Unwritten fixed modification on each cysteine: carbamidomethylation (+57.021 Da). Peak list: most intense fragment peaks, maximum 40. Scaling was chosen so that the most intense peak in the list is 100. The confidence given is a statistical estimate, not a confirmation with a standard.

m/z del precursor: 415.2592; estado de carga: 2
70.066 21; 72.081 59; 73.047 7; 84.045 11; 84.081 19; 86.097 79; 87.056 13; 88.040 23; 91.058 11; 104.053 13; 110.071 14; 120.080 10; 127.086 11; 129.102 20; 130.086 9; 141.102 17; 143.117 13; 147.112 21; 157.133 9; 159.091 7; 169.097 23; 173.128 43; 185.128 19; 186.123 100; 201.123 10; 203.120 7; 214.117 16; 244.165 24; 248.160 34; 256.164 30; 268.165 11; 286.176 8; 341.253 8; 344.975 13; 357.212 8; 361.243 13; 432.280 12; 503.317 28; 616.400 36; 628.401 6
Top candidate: NVLAAITK - 99%
PTMs: none
Molecular formula: C37H68N10O11
Calculated monoisotopic mass: 828.5069 Da
Species: Bos taurus
Observed mass: 828.504 Da
Order not fixed by the main ion series: N1-V2
Fragment ions: a2 (186.12), imm(L/I) (86.10), imm(V) (72.08), y6 (616.40), y2 (248.16), LAA internal (256.16), y5 (503.32), y1 (147.11), y1-H2O (129.10), LA internal (185.13), imm(K-NH3) (84.08), b2 (214.12), a1 (87.06), y3 (361.24), y4 (432.28), AIT-H2O internal (268.17), y1-NH3 (130.09), LA-CO internal (157.13), AIT internal (286.18), AAIT internal (357.21)

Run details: The specimen is from Bos taurus. Sample conditions: strain: TBL20 (BL20 infected with Theileria annulata Hissar); material: extracellular vesicles from culture supernatant; treatment: Theileria annulata infection; time: 12 hours conditioning; medium: RPMI with 20% EV-depleted fetal calf serum; extract: ultracentrifugation EV pellet, tryptic digest. enzyme=trypsin. Measured on Q Exactive.